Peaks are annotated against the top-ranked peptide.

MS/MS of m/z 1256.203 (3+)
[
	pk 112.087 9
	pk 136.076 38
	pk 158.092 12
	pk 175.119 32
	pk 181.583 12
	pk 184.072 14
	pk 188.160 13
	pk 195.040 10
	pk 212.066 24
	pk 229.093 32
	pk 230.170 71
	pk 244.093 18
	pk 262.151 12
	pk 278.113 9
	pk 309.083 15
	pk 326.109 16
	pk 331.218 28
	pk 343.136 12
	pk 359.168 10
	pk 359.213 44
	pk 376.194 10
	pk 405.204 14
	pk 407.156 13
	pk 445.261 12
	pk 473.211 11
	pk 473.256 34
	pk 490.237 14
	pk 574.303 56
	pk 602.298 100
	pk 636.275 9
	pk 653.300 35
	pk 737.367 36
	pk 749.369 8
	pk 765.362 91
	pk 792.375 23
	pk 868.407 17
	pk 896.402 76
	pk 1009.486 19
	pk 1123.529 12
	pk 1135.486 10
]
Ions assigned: 175.119 is y1 | 262.151 is y2 | 376.194 is y3 | 490.237 is y4 | 653.300 is y5 | 405.204 is y6++ | 359.213 is b1 | 473.256 is b2 | 602.298 is b3 | 765.362 is b4 | 896.402 is b5 | 1009.486 is b6 | 1123.529 is b7 | 158.092 is y1-NH3 | 359.168 is y3-NH3 | 473.211 is y4-NH3 | 636.275 is y5-NH3 | 792.375 is y6-NH3 | 1135.486 is y9-NH3 | 331.218 is a1 | 445.261 is a2 | 574.303 is a3 | 737.367 is a4 | 868.407 is a5 | 229.093 is internal-NN | 244.093 is internal-NE | 278.113 is internal-NY | 343.136 is internal-NNN | 407.156 is internal-NEY | 112.087 is imm(R-NH3) | 136.076 is imm(Y) | 230.170 is tag ion
Candidate: [TMT6plex]-ENEYMINNNMNGNNNNNNNYNNDRYNNSR
Reliability: 90%
Elemental formula: C146[13C]4H225N52[15N]O58S2
Theoretical neutral mass: 3765.5832 Da
Bond coverage: 13 of 28
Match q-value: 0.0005
Protein's organism: Plasmodium falciparum
Measured neutral mass: 3765.587 Da

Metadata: Species of origin: Plasmodium falciparum 3D7. enzyme=trypsin. Mass spectrometer Orbitrap Eclipse, fragmentation HCD.